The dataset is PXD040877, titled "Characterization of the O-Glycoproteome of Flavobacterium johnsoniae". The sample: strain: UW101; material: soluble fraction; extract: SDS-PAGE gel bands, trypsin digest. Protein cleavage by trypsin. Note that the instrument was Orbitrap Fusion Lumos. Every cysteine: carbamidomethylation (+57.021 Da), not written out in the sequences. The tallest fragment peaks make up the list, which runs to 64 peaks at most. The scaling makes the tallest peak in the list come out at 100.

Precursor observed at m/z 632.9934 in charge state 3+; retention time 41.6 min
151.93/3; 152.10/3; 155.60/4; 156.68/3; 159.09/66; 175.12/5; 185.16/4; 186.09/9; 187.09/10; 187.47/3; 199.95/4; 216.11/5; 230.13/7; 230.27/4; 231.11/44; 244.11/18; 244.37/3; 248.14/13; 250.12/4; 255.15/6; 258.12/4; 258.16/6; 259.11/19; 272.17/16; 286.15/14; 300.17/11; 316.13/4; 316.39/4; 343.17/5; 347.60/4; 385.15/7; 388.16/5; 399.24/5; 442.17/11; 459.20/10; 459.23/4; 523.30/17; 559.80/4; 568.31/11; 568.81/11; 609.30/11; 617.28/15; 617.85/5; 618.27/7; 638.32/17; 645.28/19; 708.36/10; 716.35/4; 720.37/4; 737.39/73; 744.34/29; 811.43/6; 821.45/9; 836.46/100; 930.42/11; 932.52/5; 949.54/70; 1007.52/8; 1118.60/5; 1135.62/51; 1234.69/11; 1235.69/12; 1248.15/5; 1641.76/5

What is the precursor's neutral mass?
The neutral mass is 1895.958 Da, from (m/z − 1.00728) × 3.

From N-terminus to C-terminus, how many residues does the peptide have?
16 amino acid residues.

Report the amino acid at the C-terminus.
K = lysine.

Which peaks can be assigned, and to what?
y7 = 836.46, y6 = 737.39, y8 = 949.54, immonium W = 159.09, y9 = 1135.62, b7-18 = 744.34, b6-18 = 645.28, b2-17 = 259.11, int(GW) = 244.11, y5 = 638.32, y4 = 523.30, int(WL-28) = 272.17, int(WV) = 286.15, a2 = 248.14, y10+i = 1235.69, int(WL) = 300.17, y10 = 1234.69, y9(2+)+i = 568.81, b8-18 = 930.42, y9(2+) = 568.31, b5-18 = 459.20, y14(2+) = 811.43, int(WV-28) = 258.16, y8-17 = 932.52, y9-17 = 1118.60, int(GSGW) = 388.16, int(GWV) = 343.17, y10(2+) = 617.85, int(GW-28) = 216.11, int(VWL) = 399.24, y6-17 = 720.37, b2-18 = 258.12, b3-17 = 316.13, y9-17(2+) = 559.80

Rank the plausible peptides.
QFGSGWVWLVVDRYGK
Confidence in the match: firm, 99%

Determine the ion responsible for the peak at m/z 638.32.
The ion y5 gives the peak at m/z 638.32; it corresponds to the last 5 residues (DRYGK), charge 1+.

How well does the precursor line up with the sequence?
Referenced to the computed m/z of 632.9967, the error is -5.2 ppm.

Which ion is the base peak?
The signal at m/z 836.46 is annotated y7: the last 7 residues (VVDRYGK), charge 1+.

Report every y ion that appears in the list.
y4, y5, y6, y7, y8, y9, y10 and y14.